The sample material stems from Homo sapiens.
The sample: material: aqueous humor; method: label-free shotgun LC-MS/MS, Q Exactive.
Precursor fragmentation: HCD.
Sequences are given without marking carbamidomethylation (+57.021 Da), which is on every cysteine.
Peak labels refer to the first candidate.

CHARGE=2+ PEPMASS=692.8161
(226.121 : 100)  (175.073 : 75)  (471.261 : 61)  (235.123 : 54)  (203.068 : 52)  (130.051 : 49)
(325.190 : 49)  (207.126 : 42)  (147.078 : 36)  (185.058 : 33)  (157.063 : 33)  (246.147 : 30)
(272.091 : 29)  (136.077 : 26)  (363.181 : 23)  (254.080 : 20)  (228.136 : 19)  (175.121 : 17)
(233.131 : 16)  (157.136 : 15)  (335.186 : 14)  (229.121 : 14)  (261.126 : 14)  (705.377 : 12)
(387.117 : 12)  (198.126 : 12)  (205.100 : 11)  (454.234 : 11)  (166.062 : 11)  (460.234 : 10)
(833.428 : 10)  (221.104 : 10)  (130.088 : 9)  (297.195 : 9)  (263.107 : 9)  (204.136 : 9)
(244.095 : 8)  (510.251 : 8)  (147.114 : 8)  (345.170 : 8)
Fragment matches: 147.078 y1 +Q; 246.147 y2 +V; 471.261 y4 +PQ; 705.377 y6 +PH; 833.428 y8 +GA; 203.068 b2 +DS; 130.051 y1-17; 228.136 y2-18; 229.121 y2-17; 454.234 y4-17; 185.058 b2-18; 272.091 b3-18; 387.117 b4-18; 175.073 a2; 198.126 int(PQ-28); 205.100 int(FG); 207.126 int(PH-28); 226.121 int(PQ); 235.123 int(PH); 263.107 int(DF); 325.190 int(PQV); 363.181 int(HPQ); 460.234 int(PHPQ)
Match: DSSDFGAPHPQVQ
Confidence: high
Alternative assignments: nothing close
Chemical formula: C59H85N17O22 | Precursor mass error: +8.8 ppm | Explained intensity: 76% | Bond coverage: 6 of 12 | Source protein: Beta-crystallin B2 (CRYBB2, P43320) | Order taken from the database: D1-S2, S3-F5, G6-A7, P8-H9, P10-Q11